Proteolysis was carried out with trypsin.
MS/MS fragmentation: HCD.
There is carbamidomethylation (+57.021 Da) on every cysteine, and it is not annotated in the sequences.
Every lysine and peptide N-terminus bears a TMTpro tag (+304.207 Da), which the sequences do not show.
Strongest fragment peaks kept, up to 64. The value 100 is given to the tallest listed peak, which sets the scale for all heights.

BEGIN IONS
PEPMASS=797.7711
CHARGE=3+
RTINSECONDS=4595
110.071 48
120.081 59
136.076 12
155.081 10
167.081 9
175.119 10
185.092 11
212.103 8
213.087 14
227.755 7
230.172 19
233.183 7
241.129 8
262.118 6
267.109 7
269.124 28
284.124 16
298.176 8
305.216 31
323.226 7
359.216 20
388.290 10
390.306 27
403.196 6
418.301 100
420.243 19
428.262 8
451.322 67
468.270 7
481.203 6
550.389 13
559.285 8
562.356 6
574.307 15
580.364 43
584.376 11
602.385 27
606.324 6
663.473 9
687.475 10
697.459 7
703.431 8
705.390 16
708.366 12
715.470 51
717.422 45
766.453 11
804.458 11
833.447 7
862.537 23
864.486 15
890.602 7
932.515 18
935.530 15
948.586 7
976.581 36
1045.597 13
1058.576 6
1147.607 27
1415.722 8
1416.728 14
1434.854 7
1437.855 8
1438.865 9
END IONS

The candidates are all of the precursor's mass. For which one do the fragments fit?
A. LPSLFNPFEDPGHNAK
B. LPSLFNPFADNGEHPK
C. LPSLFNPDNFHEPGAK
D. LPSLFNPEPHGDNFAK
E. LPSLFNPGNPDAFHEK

LPSLFNPGNPDAFHEK, choice E.

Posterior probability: 0.99
Annotation:
m/z 110.071: imm H
m/z 120.081: imm F
m/z 155.081: PG internal
m/z 167.081: PS-H2O internal
m/z 185.092: PS internal
m/z 212.103: NP internal
m/z 213.087: PD internal
m/z 262.118: FN internal
m/z 267.109: HE internal
m/z 269.124: NPG internal
m/z 284.124: PDA internal
m/z 298.176: PSL internal
m/z 305.216: whole tag
m/z 359.216: y3++
m/z 390.306: a1
m/z 418.301: b1
m/z 451.322: y1
m/z 468.270: y5++
m/z 481.203: PGNPD internal
m/z 559.285: PSLFN internal
m/z 562.356: y2-H2O
m/z 574.307: y7++
m/z 580.364: y2
m/z 584.376: b3-H2O
m/z 602.385: b3
m/z 687.475: a4
m/z 697.459: b4-H2O
m/z 708.366: y10++
m/z 715.470: b4
m/z 717.422: y3
m/z 862.537: b5
m/z 864.486: y4
m/z 935.530: y5
m/z 948.586: a6
m/z 976.581: b6
m/z 1147.607: y7
m/z 1415.722: y10
m/z 1416.728: y10 isotope